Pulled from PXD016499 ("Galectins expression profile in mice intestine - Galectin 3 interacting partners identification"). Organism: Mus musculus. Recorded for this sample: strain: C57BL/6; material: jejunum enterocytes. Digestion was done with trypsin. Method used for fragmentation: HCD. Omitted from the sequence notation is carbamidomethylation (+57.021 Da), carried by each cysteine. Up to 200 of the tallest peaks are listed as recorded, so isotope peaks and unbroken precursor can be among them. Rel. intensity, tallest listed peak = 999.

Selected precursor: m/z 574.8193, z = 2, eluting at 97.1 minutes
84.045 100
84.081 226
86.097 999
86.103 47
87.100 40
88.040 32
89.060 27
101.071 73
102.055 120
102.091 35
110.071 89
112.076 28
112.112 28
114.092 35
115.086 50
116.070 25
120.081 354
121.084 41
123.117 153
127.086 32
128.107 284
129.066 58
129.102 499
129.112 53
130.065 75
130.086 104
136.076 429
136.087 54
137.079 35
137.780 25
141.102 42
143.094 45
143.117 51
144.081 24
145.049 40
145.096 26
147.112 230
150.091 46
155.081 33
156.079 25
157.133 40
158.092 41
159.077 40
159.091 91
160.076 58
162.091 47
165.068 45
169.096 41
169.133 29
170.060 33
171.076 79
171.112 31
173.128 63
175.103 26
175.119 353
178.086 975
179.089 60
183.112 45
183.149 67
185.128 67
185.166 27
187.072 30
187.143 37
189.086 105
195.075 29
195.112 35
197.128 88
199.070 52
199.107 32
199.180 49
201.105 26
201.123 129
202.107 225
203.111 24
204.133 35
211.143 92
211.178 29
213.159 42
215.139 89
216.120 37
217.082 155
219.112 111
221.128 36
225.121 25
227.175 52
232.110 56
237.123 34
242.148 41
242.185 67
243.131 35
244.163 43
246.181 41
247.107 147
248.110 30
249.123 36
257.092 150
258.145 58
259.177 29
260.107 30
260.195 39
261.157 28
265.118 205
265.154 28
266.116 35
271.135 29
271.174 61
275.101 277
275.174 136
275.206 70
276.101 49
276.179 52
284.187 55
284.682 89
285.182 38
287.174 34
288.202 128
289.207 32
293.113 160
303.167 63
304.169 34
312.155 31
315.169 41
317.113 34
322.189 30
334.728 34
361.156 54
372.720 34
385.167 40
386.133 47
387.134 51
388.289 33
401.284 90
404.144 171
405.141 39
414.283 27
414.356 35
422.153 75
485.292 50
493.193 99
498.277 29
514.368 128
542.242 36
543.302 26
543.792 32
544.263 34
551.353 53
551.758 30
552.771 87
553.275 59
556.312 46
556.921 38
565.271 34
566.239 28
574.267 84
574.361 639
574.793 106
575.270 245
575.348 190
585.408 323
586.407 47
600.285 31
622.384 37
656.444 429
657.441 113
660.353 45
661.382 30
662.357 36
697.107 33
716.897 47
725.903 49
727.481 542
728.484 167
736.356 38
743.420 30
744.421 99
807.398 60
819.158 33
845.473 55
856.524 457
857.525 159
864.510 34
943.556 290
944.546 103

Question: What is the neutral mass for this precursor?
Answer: With 1.00728 as the proton mass, (m/z − 1.00728) × 2 = 1147.624 Da.

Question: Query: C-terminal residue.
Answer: Arginine, symbol R.

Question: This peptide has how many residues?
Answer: 10 residues in total.

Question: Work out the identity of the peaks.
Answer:
* 175.119 = y1 +R
* 288.202 = y2 +I
* 401.284 = y3 +L
* 514.368 = y4 +L
* 585.408 = y5 +A
* 656.444 = y6 +A
* 727.481 = y7 +A
* 856.524 = y8 +E
* 943.556 = y9 +S
* 293.113 = b2 +(ac)-YS
* 422.153 = b3 +E
* 493.193 = b4 +A
* 158.092 = y1-NH3
* 271.174 = y2-NH3
* 275.101 = b2-H2O
* 404.144 = b3-H2O
* 178.086 = a1
* 265.118 = a2
* 157.133 = AL-CO internal
* 185.128 = AL internal
* 189.086 = SE-CO internal
* 199.070 = SE-H2O internal
* 199.180 = LL-CO internal
* 217.082 = SE internal
* 227.175 = LL internal
* 84.045 = imm E-H2O
* 86.097 = imm L/I
* 102.055 = imm E
* 129.112 = imm R
* 136.076 = imm Y
* 87.100 = imm L/I isotope
* 137.079 = imm Y isotope
* 179.089 = a1 isotope
* 289.207 = y2 isotope
* 586.407 = y5 isotope
* 728.484 = y7 isotope
* 857.525 = y8 isotope

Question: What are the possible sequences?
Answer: (ac)-YSEAAALLIR
Confidence in the match: very likely

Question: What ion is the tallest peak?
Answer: The identity of the m/z 86.097 peak is imm L/I: the immonium ion of leucine or isoleucine.